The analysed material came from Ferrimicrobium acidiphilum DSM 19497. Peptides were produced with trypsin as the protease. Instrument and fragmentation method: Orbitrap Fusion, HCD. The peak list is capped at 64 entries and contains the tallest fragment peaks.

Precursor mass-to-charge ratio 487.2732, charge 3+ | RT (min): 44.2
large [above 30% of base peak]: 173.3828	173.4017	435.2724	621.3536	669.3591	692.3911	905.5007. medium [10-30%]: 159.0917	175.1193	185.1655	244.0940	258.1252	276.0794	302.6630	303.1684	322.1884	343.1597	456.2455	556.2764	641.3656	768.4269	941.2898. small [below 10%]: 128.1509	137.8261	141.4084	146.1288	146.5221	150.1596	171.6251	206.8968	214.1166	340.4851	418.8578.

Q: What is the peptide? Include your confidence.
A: {"VIDGAVGGVAWLFR": "very high, 99%"}

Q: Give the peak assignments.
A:
175.1193 y(1)+ +R
322.1884 y(2)+ +F
435.2724 y(3)+ +L
621.3536 y(4)+ +W
692.3911 y(5)+ +A
905.5007 y(8)+ +GGV
456.2455 b(5)+
669.3591 b(8)+ +VGG
768.4269 b(9)+ +V
302.6630 y(4)-NH3++
185.1655 a(2)+
641.3656 a(8)+
244.0940 internal-DGA
258.1252 internal-AW
343.1597 internal-DGAV
159.0917 immonium W

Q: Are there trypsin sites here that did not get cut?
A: The peptide contains none.

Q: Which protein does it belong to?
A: NADH-quinone oxidoreductase subunit L (nuoL, A0A0D8FYQ5), residues 574 to 587.